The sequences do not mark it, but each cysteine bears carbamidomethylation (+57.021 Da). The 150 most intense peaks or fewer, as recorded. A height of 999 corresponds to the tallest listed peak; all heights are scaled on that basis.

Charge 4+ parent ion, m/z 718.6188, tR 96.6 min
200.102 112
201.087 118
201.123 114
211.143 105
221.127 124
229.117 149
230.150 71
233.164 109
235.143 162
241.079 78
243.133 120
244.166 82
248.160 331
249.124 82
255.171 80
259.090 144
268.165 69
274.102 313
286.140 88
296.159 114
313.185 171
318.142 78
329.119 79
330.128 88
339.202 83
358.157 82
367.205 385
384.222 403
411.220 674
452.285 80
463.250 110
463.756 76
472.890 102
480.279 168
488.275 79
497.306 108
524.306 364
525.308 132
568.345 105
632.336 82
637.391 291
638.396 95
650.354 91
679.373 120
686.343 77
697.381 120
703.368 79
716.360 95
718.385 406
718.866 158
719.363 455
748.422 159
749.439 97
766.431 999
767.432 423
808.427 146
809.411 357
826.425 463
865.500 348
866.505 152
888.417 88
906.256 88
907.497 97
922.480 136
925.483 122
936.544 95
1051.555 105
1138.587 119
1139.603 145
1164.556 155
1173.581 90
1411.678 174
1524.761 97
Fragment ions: 248.160 [y2 +TK]; 411.220 [y3 +Y]; 524.306 [y4 +L]; 637.391 [y5 +L]; 766.431 [y6 +E]; 865.500 [y7 +V]; 936.544 [y8 +A]; 1051.555 [y9 +D]; 1138.587 [y10 +S]; 1411.678 [y13 +SGE]; 1524.761 [y14 +L]; 200.102 [b2 +QA]; 313.185 [b3 +L]; 384.222 [b4 +A]; 497.306 [b5 +I]; 568.345 [b6 +A]; 697.381 [b7 +E]; 826.425 [b8 +E]; 925.483 [b9 +V]; 230.150 [y2-H2O]; 748.422 [y6-H2O]; 296.159 [b3-NH3]; 480.279 [b5-NH3]; 679.373 [b7-H2O]; 808.427 [b8-H2O]; 809.411 [b8-NH3]; 907.497 [b9-H2O]; 201.087 [internal AE]; 201.123 [internal LS]; 221.127 [internal TF-CO]; 229.117 [internal EV]; 241.079 [internal EE-H2O]; 243.133 [internal EL]; 249.124 [internal TF]; 259.090 [internal EE]; 274.102 [internal SGE]; 286.140 [internal DAV]; 330.128 [internal AEE]; 358.157 [internal EEV]; 525.308 [y4 iso1]; 638.396 [y5 iso1]; 767.432 [y6 iso1]; 866.505 [y7 iso1]
Candidates, best first:
* QALAIAEEVSSTFLSGESDAVELLYTK: 99%
PTMs: none
Molecular formula: C127H203N29O46
Calculated monoisotopic mass: 2870.4437 Da
Precursor error: +0.8 ppm
Share of listed intensity explained: 69%
From protein: ATP synthase gamma chain, chloroplastic (ATPC, Q41075)
Position in protein: 204-230
Species: Phaeodactylum tricornutum

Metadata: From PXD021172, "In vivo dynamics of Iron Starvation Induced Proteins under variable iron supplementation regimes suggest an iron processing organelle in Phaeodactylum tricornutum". The sample was taken from Phaeodactylum tricornutum. Conditions of this sample: material: cells. The peptides come from proteins digested with trypsin. MS used: Q Exactive Plus.